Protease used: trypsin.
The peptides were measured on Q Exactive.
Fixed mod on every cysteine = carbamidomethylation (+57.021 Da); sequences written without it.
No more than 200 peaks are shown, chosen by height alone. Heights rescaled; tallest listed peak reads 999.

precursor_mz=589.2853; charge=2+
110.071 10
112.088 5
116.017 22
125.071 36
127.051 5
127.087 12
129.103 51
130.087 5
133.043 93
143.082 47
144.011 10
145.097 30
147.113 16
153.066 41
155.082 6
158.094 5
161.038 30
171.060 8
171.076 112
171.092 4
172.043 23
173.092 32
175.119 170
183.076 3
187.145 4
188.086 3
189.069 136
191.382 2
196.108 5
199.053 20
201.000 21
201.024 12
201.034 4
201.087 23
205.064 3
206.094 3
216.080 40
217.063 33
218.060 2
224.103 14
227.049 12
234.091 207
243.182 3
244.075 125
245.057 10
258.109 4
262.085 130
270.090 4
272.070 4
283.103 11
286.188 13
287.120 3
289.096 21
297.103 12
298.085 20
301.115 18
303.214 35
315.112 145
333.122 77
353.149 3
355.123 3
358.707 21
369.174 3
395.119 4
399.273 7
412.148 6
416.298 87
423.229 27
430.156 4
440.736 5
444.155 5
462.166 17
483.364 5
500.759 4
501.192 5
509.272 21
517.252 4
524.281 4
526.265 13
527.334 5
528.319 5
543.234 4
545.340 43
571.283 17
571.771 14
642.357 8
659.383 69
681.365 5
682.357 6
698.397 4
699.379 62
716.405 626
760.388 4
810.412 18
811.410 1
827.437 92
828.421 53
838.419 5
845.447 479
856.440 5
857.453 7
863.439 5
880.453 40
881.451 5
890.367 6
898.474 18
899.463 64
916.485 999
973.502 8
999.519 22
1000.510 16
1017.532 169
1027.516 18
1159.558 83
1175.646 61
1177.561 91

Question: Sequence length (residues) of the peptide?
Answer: 10 amino acid residues.

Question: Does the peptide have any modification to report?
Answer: No, nothing to report.

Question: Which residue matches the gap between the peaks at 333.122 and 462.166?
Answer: The spacing comes out at 129.044. That corresponds to glutamate (E), residue mass 129.043.

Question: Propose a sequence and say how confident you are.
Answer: CTAEGNELKR
Match confidence: 0.99
Also possible: none in contention

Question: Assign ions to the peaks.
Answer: 175.12: y1+, 303.21: y2+, 416.30: y3+, 545.34: y4+, 659.38: y5+, 716.41: y6+, 358.71: y6++, 845.45: y7+, 423.23: y7++, 916.49: y8+, 1017.53: y9+, 509.27: y9++, 262.09: b2+, 333.12: b3+, 462.17: b4+, 158.09: y1-NH3+, 286.19: y2-NH3+, 399.27: y3-NH3+, 527.33: y4-H2O+, 528.32: y4-NH3+, 642.36: y5-NH3+, 698.40: y6-H2O+, 699.38: y6-NH3+, 827.44: y7-H2O+, 828.42: y7-NH3+, 898.47: y8-H2O+, 899.46: y8-NH3+, 999.52: y9-H2O+, 1000.51: y9-NH3+, 500.76: y9-NH3++, 244.08: b2-H2O+, 315.11: b3-H2O+, 444.16: b4-H2O+, 133.04: a1+, 234.09: a2+, 1177.56: prec+, 145.10: internal TA-CO, 155.08: internal TA-H2O, 173.09: internal TA, 183.08: internal AE-H2O, 201.09: internal AE, 258.11: internal AEG, 283.10: internal EGN-H2O, 301.12: internal EGN, 430.16: internal EGNE, 112.09: imm R-NH3

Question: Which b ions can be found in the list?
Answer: b2, b3 and b4.

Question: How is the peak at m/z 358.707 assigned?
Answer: m/z 358.707 represents y6++, namely the last 6 residues (GNELKR), charge 2+.